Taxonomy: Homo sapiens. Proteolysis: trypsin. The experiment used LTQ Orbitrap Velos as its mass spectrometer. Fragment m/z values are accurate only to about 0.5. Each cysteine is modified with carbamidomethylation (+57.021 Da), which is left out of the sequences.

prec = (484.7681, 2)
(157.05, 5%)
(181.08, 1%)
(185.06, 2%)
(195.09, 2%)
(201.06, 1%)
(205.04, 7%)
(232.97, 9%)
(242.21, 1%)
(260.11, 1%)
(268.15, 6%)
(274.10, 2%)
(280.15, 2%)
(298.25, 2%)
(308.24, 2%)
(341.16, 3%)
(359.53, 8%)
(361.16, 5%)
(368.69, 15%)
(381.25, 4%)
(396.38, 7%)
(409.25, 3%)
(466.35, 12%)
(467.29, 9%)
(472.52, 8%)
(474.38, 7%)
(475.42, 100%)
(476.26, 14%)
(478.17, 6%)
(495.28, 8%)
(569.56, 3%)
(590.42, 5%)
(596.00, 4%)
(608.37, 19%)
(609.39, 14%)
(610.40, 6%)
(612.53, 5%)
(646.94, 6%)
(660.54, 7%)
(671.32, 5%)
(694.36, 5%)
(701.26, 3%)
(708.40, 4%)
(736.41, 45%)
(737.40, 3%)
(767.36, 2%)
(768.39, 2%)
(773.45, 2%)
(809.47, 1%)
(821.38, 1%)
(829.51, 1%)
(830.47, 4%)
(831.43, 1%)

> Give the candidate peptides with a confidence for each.
TMQLNLSR(+6), high, 99%

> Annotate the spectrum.
181.08,y1
205.04,a2
232.97,b2
268.15,y2
361.16,b3
368.69,y6 2+
381.25,y3
475.42,parent-H2O 2+
478.17,y4-NH3
495.28,y4
590.42,y5-H2O
608.37,y5
701.26,b6
736.41,y6
737.40,y6 isotope

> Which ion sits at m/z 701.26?
The ion at m/z 701.26 is b6, corresponding to the first 6 residues (TMQLNL), charge 1+.

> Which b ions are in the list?
b2, b3 and b6.

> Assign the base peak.
m/z 475.42 is parent-H2O 2+: the whole peptide after loss of water.